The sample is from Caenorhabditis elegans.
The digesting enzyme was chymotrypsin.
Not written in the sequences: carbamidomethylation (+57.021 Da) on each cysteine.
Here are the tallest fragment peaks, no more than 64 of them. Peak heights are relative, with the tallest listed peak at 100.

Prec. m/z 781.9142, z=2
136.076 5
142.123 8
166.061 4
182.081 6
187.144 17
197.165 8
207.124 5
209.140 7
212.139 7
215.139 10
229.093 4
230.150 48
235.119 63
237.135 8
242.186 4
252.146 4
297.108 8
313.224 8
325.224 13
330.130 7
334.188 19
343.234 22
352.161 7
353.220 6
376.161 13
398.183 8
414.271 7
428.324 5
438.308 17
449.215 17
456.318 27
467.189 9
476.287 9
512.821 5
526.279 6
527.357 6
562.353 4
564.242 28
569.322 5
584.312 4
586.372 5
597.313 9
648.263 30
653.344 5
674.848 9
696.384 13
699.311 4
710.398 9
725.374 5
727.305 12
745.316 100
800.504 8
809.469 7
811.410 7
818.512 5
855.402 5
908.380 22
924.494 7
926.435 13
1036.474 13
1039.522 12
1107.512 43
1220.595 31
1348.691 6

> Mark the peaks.
182.081 → y(1) +Y
297.108 → y(2) +D
648.263 → y(5) +HVD
745.316 → y(6) +P
908.380 → y(7) +Y
1036.474 → y(8) +K
1107.512 → y(9) +A
1220.595 → y(10) +I
1348.691 → y(11) +K
674.848 → y(11)²⁺
725.374 → y(12)²⁺ +T
215.139 → b(2) +IT
343.234 → b(3) +K
456.318 → b(4) +I
527.357 → b(5) +A
818.512 → b(7) +KY
727.305 → y(6)-H2O
325.224 → b(3)-H2O
438.308 → b(4)-H2O
800.504 → b(7)-H2O
187.144 → a(2)
428.324 → a(4)
207.124 → internal PH-CO
209.140 → internal HV-CO
212.139 → internal TK-H2O
230.150 → internal TK
235.119 → internal PH
237.135 → internal HV
242.186 → internal KI
313.224 → internal KIA
330.130 → internal VDD
334.188 → internal PHV
352.161 → internal HVD
398.183 → internal YPH
414.271 → internal TKIA
449.215 → internal PHVD
467.189 → internal HVDD
476.287 → internal IAKY
526.279 → internal KYPH
564.242 → internal PHVDD
136.076 → immonium Y

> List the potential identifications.
ITKIAKYPHVDDY
Posterior probability: 0.99

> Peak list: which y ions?
y1, y2, y5, y6, y7, y8, y9, y10, y11 and y12.

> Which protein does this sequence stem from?
Proteasome activator complex subunit 3 (psme-3, Q95PZ7), residues 184 to 196.